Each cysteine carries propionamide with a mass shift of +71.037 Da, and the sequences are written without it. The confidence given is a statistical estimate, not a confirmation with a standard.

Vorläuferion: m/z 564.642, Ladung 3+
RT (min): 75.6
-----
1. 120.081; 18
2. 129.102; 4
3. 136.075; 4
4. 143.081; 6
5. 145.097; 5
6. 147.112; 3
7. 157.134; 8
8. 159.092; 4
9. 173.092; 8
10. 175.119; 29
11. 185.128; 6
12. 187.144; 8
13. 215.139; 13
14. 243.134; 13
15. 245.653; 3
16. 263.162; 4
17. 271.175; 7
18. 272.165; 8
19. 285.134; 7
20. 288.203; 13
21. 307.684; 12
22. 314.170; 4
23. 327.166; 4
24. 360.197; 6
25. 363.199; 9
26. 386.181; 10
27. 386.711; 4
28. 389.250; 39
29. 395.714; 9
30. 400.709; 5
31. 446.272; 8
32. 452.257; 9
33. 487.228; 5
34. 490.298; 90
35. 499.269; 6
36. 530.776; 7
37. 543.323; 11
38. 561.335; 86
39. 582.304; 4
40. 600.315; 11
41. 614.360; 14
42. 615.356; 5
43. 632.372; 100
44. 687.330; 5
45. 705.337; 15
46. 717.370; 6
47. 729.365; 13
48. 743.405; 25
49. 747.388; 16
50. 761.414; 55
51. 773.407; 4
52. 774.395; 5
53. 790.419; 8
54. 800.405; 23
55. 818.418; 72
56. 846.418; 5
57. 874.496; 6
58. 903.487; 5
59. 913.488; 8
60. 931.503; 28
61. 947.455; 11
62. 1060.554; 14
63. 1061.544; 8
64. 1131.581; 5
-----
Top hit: LTFHTFALEAATTLR (99%)
Formula: C78H122N20O22 | Calculated monoisotopic mass: 1690.9043 Da | Backbone bonds with an ion: 12 of 14 | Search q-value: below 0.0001 | Source protein: Cubilin (CUBN, F1MKV7) | Protein's organism: Bos taurus | Measured neutral mass: 1690.904 Da | Order not shown by the fragments: L1-T2, F3-H4
Labelled peaks: 120.081 is imm(F) | 143.081 is internal AA | 145.097 is internal AT-CO | 157.134 is internal AL-CO | 173.092 is internal AT | 175.119 is y1 | 185.128 is internal AL | 187.144 is a2 | 215.139 is b2 | 243.134 is internal LE | 245.653 is y4^2 | 271.175 is y2-NH3 | 272.165 is y5-H2O^2 | 285.134 is internal FH | 288.203 is y2 | 307.684 is y6-H2O^2 | 314.170 is internal ALE | 386.181 is internal TFH | 389.250 is y3 | 400.709 is b7-H2O^2 | 487.228 is internal TFHT | 490.298 is y4 | 499.269 is b4 | 530.776 is b9^2 | 543.323 is y5-H2O | 561.335 is y5 | 582.304 is b5-H2O | 600.315 is b5 | 614.360 is y6-H2O | 632.372 is y6 | 729.365 is b6-H2O | 743.405 is y7-H2O | 747.388 is b6 | 761.414 is y7 | 790.419 is a7 | 800.405 is b7-H2O | 818.418 is b7 | 874.496 is y8 | 913.488 is b8-H2O | 931.503 is b8 | 1060.554 is b9 | 1131.581 is b10

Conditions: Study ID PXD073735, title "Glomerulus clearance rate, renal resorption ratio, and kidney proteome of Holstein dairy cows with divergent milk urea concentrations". The sample was sourced from Bos taurus. The sample: strain: German Holstein; material: kidney cortex and medulla; medium: total mixed ration, 15% crude protein. Enzyme used for proteolysis: trypsin. The instrument used was Q Exactive HF.